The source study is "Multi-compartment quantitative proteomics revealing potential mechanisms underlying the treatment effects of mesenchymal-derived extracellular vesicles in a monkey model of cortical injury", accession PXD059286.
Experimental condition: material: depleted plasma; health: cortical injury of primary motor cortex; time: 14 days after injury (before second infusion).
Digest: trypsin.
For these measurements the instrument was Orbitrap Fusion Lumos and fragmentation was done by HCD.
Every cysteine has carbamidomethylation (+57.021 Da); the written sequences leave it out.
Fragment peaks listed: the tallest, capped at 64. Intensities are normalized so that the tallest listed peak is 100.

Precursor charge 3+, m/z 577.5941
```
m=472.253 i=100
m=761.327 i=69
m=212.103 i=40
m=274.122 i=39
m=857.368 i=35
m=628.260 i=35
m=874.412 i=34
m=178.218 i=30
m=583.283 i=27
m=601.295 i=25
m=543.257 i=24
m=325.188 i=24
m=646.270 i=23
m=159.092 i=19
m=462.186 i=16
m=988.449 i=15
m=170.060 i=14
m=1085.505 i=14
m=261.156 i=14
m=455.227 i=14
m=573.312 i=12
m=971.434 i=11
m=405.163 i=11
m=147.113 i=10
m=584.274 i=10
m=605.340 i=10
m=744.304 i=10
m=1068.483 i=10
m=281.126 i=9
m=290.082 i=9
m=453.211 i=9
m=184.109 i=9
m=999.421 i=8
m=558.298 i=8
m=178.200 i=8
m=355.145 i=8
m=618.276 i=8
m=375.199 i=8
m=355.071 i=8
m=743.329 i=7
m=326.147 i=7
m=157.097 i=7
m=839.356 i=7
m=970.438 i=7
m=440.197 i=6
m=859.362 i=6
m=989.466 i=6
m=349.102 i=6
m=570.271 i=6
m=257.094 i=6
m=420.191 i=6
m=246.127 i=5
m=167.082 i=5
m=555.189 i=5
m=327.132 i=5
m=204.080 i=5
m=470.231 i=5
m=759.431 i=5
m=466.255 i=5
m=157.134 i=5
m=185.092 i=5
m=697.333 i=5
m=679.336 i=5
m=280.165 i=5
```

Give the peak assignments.
y1 +K = 147.11 | y2 +N = 261.16 | y3 +N = 375.20 | y4 +P = 472.25 | y5 +E = 601.30 | y6 +C = 761.33 | y7 +L = 874.41 | y8 +N = 988.45 | y9 +P = 1085.51 | y9(2+) = 543.26 | b2 +LC = 274.12 | b3 +M = 405.16 | b4 +G = 462.19 | b6 +PS = 646.27 | b7 +P = 743.33 | b8 +N = 857.37 | y4-NH3 = 455.23 | y5-H2O = 583.28 | y5-NH3 = 584.27 | y6-NH3 = 744.30 | y8-NH3 = 971.43 | y9-NH3 = 1068.48 | b6-H2O = 628.26 | b8-H2O = 839.36 | a2 = 246.13 | a6 = 618.28 | PS-CO internal = 157.10 | PS-H2O internal = 167.08 | PN-CO internal = 184.11 | PS internal = 185.09 | PN internal = 212.10 | CE internal = 290.08 | PNL internal = 325.19 | PNN internal = 326.15 | CMG internal = 349.10

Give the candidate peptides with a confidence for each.
LCMGPSPNLCEPNNK (0.99)